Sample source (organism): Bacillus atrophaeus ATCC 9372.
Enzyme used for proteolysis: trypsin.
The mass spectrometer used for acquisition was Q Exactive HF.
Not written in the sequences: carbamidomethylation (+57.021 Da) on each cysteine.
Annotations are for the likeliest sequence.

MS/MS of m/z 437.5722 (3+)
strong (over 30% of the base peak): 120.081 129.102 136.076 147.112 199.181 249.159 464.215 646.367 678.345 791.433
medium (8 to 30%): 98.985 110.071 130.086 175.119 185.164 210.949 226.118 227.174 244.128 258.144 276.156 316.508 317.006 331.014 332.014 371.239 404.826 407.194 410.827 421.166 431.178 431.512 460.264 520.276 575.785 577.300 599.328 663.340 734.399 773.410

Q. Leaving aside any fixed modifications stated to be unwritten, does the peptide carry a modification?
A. No, none.

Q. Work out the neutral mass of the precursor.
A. The expression (m/z − 1.00728) × 3 evaluates to 1309.695 Da.

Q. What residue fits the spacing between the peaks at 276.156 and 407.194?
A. Observed 131.038, residue mass 131.040, matched to methionine (M).

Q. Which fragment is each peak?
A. y1-18 at 129.102, y1-17 at 130.086, immonium Y at 136.076, y1 at 147.112, int DK at 244.128, a2 at 249.159, y2-18 at 258.144, y2 at 276.156, y3 at 407.194, y8^2 at 460.264, y4 at 464.215, b4 at 520.276, y5 at 577.300, y6 at 678.345, b6 at 734.399, y7-18 at 773.410, y7 at 791.433

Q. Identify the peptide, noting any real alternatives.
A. LYDKLTIGMEK
Posterior probability: 0.99
Other contenders: none